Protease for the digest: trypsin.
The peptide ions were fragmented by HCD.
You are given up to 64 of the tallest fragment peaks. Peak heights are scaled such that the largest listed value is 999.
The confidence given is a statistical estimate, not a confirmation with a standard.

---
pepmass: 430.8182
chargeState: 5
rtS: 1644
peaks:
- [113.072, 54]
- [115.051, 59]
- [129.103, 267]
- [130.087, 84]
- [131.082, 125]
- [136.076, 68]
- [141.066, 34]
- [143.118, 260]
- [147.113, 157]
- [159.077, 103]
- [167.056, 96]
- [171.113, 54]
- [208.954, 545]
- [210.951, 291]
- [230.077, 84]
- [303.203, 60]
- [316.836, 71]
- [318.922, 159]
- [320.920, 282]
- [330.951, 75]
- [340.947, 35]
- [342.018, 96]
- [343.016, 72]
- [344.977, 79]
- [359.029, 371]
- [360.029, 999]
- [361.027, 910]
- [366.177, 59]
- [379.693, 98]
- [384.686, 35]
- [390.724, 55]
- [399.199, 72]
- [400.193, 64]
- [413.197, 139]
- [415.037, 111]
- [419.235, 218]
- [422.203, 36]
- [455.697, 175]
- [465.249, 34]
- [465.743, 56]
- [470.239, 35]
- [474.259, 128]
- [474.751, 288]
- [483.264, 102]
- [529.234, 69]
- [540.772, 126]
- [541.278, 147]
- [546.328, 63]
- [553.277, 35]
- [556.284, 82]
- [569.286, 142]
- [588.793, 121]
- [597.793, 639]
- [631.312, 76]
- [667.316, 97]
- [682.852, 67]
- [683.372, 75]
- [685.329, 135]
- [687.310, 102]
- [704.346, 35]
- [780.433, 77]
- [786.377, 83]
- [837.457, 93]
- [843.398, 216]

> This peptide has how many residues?
Number of residues: 21.

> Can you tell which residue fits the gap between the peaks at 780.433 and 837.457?
They sit 57.024 apart, and that matches glycine (G) (residue mass 57.021).

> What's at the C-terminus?
The residue is lysine (K).

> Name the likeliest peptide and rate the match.
GTENREVGIGGDQGPHDKGVK
Probability: 0.99

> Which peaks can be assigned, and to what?
597.793 y12 2+, 474.751 y9-NH3 2+, 129.103 y1-H2O, 419.235 y8 2+, 843.398 b8, 147.113 y1, 541.278 y10 2+ M+1, 569.286 y11 2+, 413.197 b8-H2O 2+, 474.259 y9-H2O 2+, 540.772 y10 2+, 131.082 a2, 588.793 y12-H2O 2+, 159.077 b2, 687.310 b6, 483.264 y9 2+, 837.457 y8, 130.087 y1-NH3, 230.077 int. GGD, 786.377 b7, 780.433 y7, 682.852 y14 2+, 400.193 int. ENR, 546.328 y5, 303.203 y3, 390.724 y7 2+, 422.203 b8 2+, 384.686 b7-H2O 2+, 470.239 b9-NH3 2+, 141.066 b2-H2O